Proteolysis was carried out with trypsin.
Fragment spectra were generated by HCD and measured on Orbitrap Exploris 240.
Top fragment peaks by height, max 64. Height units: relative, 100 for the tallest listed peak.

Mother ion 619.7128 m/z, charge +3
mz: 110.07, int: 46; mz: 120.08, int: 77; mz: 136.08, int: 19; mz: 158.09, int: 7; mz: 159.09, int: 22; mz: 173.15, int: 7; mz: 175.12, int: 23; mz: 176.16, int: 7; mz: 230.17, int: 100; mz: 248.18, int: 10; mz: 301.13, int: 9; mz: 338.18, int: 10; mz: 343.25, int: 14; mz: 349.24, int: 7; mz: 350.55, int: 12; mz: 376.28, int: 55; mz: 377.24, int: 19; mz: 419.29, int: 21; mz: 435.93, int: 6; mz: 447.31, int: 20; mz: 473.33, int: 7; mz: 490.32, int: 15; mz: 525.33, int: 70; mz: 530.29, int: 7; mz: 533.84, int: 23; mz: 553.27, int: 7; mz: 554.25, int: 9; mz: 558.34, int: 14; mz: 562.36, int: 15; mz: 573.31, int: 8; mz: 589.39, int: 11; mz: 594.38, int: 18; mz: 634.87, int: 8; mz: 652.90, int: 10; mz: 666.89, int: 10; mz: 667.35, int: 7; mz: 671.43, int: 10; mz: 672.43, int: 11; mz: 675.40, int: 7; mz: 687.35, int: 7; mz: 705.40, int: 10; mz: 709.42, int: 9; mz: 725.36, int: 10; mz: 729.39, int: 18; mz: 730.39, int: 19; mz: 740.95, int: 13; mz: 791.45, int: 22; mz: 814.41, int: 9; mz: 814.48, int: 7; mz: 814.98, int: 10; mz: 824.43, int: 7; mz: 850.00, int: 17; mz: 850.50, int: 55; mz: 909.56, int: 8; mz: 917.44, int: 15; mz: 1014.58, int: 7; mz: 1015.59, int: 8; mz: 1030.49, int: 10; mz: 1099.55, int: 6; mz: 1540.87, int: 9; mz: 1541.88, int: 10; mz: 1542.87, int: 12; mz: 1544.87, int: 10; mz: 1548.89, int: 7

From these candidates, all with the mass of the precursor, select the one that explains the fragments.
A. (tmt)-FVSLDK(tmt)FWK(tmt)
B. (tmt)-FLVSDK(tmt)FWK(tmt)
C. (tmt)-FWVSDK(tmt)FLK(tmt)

The answer is B. The matched b and y ions number 7 for A, 10 for B and 3 for C.

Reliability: 99%
Peaks accounted for:
376.28  y1
562.36  y2
709.42  y3
533.84  y4²⁺
634.87  y6²⁺
740.95  y8²⁺
377.24  b1
490.32  b2
589.39  b3
791.45  b5
525.33  y4-NH3²⁺
675.40  y7-H2O²⁺
349.24  a1
120.08  immonium F
159.09  immonium W
230.17  intact tag